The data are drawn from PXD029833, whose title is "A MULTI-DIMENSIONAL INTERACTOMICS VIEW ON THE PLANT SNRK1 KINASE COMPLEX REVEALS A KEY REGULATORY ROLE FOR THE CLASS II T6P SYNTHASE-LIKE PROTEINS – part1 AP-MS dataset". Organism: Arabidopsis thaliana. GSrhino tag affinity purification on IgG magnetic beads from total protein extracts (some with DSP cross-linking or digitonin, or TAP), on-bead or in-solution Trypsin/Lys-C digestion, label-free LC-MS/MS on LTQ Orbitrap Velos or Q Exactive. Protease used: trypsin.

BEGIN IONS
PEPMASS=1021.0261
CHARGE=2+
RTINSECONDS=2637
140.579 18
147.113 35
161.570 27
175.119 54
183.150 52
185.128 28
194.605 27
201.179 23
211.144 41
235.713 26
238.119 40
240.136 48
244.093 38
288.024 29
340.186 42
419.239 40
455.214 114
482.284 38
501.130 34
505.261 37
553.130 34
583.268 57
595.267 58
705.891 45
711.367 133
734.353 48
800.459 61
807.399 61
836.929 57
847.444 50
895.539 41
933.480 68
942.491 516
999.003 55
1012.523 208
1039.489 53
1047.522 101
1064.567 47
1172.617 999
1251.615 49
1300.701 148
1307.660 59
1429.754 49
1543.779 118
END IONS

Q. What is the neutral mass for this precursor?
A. Computed: 2040.038 Da. Method: (m/z − 1.00728) × 2.

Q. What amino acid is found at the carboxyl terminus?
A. The residue is arginine (R).

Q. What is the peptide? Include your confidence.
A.
#1 GTPLEDQKPVEIWEMIR	very strong, 99%

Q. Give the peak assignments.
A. 1172.617 is y(9); 1012.523 is precursor-NH3++; 1300.701 is y(10); 711.367 is int PLEDQK; 1543.779 is y(12); 455.214 is int PLED; 1047.522 is b(10)-H2O; 933.480 is y(15)-NH3++; 1307.660 is b(12); 595.267 is b(6)-H2O; 583.268 is int PLEDQ; 836.929 is y(13)++; 175.119 is y(1); 183.150 is int PL-CO; 847.444 is y(6); 734.353 is y(5); 705.891 is y(11)-H2O++; 340.186 is int PLE; 211.144 is int PL; 419.239 is y(3); 238.119 is b(3)-H2O; 244.093 is int DQ

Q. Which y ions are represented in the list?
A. y1, y3, y5, y6, y9, y10, y12 and y13.

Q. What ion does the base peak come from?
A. The identity of the m/z 1172.617 peak is y(9): the last 9 residues (PVEIWEMIR), charge 1+.

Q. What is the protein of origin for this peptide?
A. Biotin synthase, mitochondrial (BIO2, P54967), residues 272 to 288; the same sequence is also encoded elsewhere (other genes: 1).

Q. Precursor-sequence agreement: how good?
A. Theoretical m/z = 1021.0248, thus error = +1.3 ppm.